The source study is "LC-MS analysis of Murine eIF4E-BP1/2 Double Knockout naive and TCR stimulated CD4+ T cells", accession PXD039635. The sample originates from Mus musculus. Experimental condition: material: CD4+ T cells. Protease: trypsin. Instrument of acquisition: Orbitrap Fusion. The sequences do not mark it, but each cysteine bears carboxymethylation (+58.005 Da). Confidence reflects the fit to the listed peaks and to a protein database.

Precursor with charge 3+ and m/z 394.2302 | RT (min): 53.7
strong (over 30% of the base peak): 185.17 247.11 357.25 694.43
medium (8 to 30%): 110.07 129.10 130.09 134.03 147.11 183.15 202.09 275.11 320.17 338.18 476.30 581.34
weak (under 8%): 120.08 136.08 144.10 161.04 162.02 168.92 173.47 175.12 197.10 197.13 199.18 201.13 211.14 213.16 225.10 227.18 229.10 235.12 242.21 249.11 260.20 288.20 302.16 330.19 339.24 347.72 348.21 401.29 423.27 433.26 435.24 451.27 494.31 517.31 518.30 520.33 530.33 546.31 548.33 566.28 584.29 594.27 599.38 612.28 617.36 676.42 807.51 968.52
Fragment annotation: H immonium (110.07), y1-H2O (129.10), y1-NH3 (130.09), y1 (147.11), a2 (185.17), b2 (213.16), y2 (260.20), LSH-H2O internal (320.17), LSH internal (338.18), y3-H2O (339.24), y6 2+ (347.72), HPI internal (348.21), y3 (357.25), LSHP internal (435.24), ILSH internal (451.27), y4-H2O (476.30), y4 (494.31), y5 (581.34), y6-H2O (676.42), y6 (694.43), y7 (807.51), y8 (968.52)
Top hit: VICILSHPIK - confident, 99%
Chemical formula: C54H93N13O14S; Theoretical neutral mass: 1179.6686 Da; Precursor mass error: +0.2 ppm; Share of listed intensity explained: 49%; Cleavages seen: 8 of 9; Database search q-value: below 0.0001; Source protein: Rab GDP dissociation inhibitor beta (Gdi2, Q61598); Precursor neutral mass: 1179.669 Da; Residues whose order the peaks leave open: V1-I2